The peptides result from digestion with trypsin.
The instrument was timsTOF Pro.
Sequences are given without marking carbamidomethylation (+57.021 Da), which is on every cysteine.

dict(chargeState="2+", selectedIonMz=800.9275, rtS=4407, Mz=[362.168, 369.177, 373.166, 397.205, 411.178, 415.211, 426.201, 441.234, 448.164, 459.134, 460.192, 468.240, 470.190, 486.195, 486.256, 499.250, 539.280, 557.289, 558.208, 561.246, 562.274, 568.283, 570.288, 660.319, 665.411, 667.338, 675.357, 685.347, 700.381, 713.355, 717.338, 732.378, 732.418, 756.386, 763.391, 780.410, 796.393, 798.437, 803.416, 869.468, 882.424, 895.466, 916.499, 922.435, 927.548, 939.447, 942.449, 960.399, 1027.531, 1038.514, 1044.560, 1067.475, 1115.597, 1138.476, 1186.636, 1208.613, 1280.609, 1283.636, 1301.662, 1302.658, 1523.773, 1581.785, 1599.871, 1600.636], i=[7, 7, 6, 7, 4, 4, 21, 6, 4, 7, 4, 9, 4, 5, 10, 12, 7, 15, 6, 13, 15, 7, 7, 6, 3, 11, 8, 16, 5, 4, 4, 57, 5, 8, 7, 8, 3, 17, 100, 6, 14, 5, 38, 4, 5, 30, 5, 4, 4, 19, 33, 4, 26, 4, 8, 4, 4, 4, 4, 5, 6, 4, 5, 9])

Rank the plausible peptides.
SVIDAAQIAGLNCLR - very strong, 99%

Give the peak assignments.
[(562.27, "y4"), (675.36, "y5"), (732.38, "y6"), (803.42, "y7"), (916.50, "y8"), (1044.56, "y9"), (1115.60, "y10"), (1186.64, "y11"), (1301.66, "y12"), (415.21, "b4"), (486.26, "b5"), (557.29, "b6"), (685.35, "b7"), (798.44, "b8"), (869.47, "b9"), (1027.53, "y9-NH3"), (1283.64, "y12-H2O"), (397.21, "b4-H2O"), (468.24, "b5-H2O"), (539.28, "b6-H2O"), (667.34, "b7-H2O"), (1302.66, "y12 M+1")]

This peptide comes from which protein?
Heat shock 70 kDa protein 4-like (LOC113057848, A0A6P6LCZ8, Carassius auratus), residues 155 to 169 (other genes whose proteins hold it: 60).

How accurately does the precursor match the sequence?
The calculated m/z comes out at 800.9274, for an error of +0.1 ppm.